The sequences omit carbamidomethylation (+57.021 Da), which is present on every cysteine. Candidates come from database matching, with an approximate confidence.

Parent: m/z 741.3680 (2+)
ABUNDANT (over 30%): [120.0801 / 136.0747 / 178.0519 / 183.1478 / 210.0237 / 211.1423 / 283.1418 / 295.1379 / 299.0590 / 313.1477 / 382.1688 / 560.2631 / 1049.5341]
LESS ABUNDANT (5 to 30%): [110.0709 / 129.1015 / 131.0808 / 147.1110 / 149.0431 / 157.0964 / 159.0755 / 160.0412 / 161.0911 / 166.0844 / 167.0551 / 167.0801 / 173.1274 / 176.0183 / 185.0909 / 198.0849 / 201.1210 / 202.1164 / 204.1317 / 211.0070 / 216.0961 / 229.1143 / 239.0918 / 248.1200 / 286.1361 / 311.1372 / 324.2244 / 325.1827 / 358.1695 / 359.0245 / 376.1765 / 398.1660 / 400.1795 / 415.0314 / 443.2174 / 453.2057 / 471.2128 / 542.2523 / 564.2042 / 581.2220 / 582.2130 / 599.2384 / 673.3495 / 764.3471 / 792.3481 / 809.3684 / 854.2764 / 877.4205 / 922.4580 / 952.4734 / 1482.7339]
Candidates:
* YFSSNPIIPSQSAA, probability 0.99
Molecular formula: C67H100N16O22
Calculated monoisotopic mass: 1480.7198 Da
Error: +1.1 ppm
Intensity explained: 42%
Backbone bonds with an ion: 8 of 13
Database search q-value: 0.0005
Source protein: Corneodesmosin (CDSN, Q15517)
Taxon: Homo sapiens
Observed mass: 1480.721 Da
Residues whose order the peaks leave open: Y1-F2, S4-N5, P6-I7, P9-S10
Marked peaks: 560.2631 y6, 295.1379 internal-PSQ-H2O, 120.0801 immonium F, 313.1477 internal-PSQ, 136.0747 immonium Y, 283.1418 a2, 400.1795 internal-PSQS, 471.2128 internal-PSQSA, 311.1372 b2, 324.2244 internal-PII, 161.0911 y2, 358.1695 y4-H2O, 542.2523 y6-H2O, 582.2130 b5-NH3, 599.2384 b5, 673.3495 y7, 809.3684 b7, 325.1827 internal-NPI, 792.3481 b7-NH3, 922.4580 b8, 581.2220 b5-H2O, 376.1765 y4, 398.1660 b3, 248.1200 y3

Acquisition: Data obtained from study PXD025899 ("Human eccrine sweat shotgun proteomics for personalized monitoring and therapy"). Sample: Homo sapiens. Conditions of this sample: material: eccrine sweat; clinical group: healthy. The digesting enzyme was trypsin. Mass spectrometer used: Q Exactive Plus. Where isotope peaks gave a fragment's charge, it was converted to its singly charged m/z.